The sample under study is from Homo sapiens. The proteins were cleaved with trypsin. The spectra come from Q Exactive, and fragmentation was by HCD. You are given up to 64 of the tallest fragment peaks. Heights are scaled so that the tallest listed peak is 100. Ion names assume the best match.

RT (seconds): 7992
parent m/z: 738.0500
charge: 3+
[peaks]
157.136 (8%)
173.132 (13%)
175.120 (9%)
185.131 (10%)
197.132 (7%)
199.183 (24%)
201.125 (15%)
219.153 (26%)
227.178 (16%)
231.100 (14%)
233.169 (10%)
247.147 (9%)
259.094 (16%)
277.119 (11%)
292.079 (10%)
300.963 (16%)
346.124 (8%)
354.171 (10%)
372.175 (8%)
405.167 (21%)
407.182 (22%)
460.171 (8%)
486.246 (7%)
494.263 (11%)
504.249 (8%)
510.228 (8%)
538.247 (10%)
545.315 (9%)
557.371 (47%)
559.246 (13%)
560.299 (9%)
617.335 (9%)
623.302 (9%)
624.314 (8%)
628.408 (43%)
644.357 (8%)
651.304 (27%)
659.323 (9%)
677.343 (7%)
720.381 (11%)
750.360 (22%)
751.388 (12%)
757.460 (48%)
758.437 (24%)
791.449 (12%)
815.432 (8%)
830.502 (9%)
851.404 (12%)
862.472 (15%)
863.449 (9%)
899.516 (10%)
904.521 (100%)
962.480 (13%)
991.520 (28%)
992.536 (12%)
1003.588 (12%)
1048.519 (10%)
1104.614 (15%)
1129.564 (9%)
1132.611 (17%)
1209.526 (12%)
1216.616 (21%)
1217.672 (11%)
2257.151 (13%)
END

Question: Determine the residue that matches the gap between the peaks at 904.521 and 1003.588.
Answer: The two peaks differ by 99.067; this matches valine (V), residue mass 99.068.

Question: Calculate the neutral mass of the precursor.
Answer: Computed: 2211.128 Da. Method: (m/z − 1.00728) × 3.

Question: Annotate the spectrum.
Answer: y(5) (557.371); y(6) +A (628.408); y(7) +E (757.460); y(8) +F (904.521); y(9) +V (1003.588); b(2) +FV (247.147); b(3) +C[+57.0215] (407.182); b(5) +ML (651.304); b(6) +V (750.360); b(10) (1209.526); a(2) (219.153); int TED (346.124); int C[+57.0215]ML (405.167); int TEDN (460.171)

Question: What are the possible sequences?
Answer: {"FVC[+57.0215]MLVTEDNVFEAPTIVK": "near certain"}

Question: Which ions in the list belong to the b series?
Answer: b2, b3, b5, b6 and b10.

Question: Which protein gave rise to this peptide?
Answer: CD166 antigen (ALCAM, Q13740), residues 111 to 129.